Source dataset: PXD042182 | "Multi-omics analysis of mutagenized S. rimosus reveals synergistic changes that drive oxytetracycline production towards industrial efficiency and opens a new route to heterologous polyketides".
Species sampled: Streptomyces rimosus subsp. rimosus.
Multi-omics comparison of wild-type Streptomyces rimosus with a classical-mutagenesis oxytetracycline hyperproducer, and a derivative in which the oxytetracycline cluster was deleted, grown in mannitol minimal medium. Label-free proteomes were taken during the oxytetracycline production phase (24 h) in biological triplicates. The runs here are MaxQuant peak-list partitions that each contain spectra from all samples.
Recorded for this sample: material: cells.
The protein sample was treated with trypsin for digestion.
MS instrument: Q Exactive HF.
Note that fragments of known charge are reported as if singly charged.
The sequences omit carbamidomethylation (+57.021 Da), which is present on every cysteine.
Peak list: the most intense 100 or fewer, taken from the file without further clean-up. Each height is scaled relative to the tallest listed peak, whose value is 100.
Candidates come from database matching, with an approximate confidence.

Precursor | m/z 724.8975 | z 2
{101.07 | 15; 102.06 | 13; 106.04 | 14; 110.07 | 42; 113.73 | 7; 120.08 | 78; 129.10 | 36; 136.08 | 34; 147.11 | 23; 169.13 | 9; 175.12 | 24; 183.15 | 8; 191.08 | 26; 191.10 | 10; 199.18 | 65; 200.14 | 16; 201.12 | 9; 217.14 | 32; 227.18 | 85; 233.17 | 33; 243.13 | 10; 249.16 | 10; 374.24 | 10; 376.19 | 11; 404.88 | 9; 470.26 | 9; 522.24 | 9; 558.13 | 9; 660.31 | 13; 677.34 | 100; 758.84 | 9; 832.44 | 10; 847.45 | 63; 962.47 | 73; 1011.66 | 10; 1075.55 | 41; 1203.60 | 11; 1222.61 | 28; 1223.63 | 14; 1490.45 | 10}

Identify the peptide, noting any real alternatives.
* ILFLDGLPNYQR (0.99)

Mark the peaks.
677.34 = y5, 227.18 = b2, 120.08 = imm(F), 962.47 = y8, 199.18 = a2, 847.45 = y7, 1075.55 = y9, 136.08 = imm(Y), 175.12 = y1, 101.07 = imm(Q), 660.31 = y5-17, 376.19 = int. FLD, 374.24 = b3

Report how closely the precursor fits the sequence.
-1.3 ppm, based on a calculated m/z of 724.8985.

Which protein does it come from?
Bacterioferritin (bfr, A0ABY3Z9L6), residues 62 to 73.

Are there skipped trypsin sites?
No, none.

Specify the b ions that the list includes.
b2 and b3.